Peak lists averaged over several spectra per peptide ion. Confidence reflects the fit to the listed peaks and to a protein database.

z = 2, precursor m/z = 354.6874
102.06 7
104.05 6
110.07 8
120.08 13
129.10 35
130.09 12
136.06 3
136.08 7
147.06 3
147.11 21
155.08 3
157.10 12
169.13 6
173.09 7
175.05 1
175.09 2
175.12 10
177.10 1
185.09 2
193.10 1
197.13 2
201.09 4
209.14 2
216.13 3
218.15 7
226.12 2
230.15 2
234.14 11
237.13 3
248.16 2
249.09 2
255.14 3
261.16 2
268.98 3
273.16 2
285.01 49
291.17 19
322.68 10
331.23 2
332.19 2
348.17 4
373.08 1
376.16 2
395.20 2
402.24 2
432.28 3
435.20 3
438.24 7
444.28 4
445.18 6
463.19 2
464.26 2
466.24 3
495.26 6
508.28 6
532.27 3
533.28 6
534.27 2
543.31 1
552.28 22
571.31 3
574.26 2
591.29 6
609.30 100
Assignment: VGGGFGSK
Estimated confidence: very high, 99%
Next best: n/a
Mods: none
Chemical formula: C31H49N9O10
Bond coverage: 7 of 7
Source protein: Probable hypoxanthine oxidase XdhD (xdhD, Q46814)
Residues: 441-448
Species: Escherichia coli
Stretches of unproven order: none
Assignments: {"120.08": "immonium F", "129.10": "a2", "130.09": "y1-NH3", "147.11": "y1", "157.10": "b2", "216.13": "y2-H2O", "234.14": "y2", "273.16": "y3-H2O", "291.17": "y3", "438.24": "y4", "495.26": "y5", "534.27": "y6-H2O", "552.28": "y6", "591.29": "y7-H2O", "609.30": "y7"}

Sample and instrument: Taxonomy: Escherichia coli. The data were collected using HCD fragmentation.